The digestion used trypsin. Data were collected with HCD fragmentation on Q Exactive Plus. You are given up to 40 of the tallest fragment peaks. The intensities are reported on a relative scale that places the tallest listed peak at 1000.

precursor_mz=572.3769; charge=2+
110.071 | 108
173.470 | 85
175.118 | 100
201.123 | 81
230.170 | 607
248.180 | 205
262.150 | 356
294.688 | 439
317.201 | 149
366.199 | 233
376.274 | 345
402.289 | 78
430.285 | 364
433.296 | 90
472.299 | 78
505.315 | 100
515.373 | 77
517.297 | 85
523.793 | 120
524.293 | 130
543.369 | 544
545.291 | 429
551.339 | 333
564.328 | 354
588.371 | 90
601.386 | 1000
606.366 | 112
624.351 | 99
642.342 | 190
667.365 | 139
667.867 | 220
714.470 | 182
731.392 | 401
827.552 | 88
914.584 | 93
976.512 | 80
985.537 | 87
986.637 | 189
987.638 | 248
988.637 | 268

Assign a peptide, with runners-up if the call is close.
[TMT6plex]-SLLPAGK[TMT6plex] (99%)

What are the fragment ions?
* 601.386 = y4
* 230.170 = intact tag
* 543.369 = b3
* 430.285 = b2
* 376.274 = y1
* 714.470 = y5
* 317.201 = b1
* 433.296 = y2
* 827.552 = y6
* 402.289 = a2
* 515.373 = a3